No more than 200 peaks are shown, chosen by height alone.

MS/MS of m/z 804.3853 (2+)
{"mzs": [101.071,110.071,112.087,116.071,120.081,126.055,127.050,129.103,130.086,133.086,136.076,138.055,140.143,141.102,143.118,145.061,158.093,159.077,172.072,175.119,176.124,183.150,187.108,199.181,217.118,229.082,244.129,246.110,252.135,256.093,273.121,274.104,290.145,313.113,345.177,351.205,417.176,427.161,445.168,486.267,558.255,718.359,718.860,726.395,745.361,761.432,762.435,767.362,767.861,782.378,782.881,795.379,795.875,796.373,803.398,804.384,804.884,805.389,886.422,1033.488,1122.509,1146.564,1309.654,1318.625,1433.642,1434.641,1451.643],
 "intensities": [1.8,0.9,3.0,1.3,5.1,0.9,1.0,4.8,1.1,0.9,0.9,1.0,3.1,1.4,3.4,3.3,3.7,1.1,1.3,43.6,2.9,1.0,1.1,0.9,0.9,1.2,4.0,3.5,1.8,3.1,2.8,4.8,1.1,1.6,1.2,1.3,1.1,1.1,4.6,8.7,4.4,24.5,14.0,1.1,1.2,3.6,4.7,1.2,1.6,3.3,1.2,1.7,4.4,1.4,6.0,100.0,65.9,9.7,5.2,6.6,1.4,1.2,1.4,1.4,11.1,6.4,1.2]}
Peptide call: [+57.0215]-DTGNLFC[+57.0215]TRPVDR
P(correct): 85%
Could also be: none of these [15%]
PTMs: carbamidomethylation on the N-terminus and carbamidomethylation on C7
Theoretical neutral mass: 1606.7522 Da
Precursor error: +2.4 ppm
Intensity explained: 85%
Backbone bonds with an ion: 7 of 12
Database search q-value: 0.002
Species: Homo sapiens
Order not shown by the fragments: G3-N4, F6-R9, P10-V11
Ion assignments:
804.384 → precursor^2
804.884 → precursor^2 M+1
175.119 → y_1
718.359 → y_12^2
718.860 → y_12^2 M+1
1433.642 → b_12
805.389 → precursor^2 M+2
486.267 → y_4
1033.488 → y_8-NH3
1434.641 → b_12 M+1
886.422 → y_7-NH3
120.081 → F immonium
274.104 → b_2
445.168 → b_4
795.875 → precursor-NH3^2
558.255 → b_5
158.093 → y_1-NH3
246.110 → a_2
145.061 → a_1
256.093 → b_2-H2O
112.087 → R-NH3 immonium
176.124 → y_1 M+1
273.121 → y_2-NH3
795.379 → precursor-H2O^2
313.113 → b_3-H2O
796.373 → precursor-NH3^2 M+1
1122.509 → b_9
1318.625 → b_11
172.072 → GN internal
1146.564 → y_9-NH3
726.395 → y_6-NH3
417.176 → a_4
290.145 → y_2
427.161 → b_4-H2O
159.077 → TG internal

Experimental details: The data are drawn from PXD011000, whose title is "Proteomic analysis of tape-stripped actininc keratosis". Sample origin: Homo sapiens. Sample details: material: skin stratum corneum (tape strip); clinical group: normal skin. Protease for the digest: trypsin. Note that the data were acquired on Q Exactive with HCD fragmentation.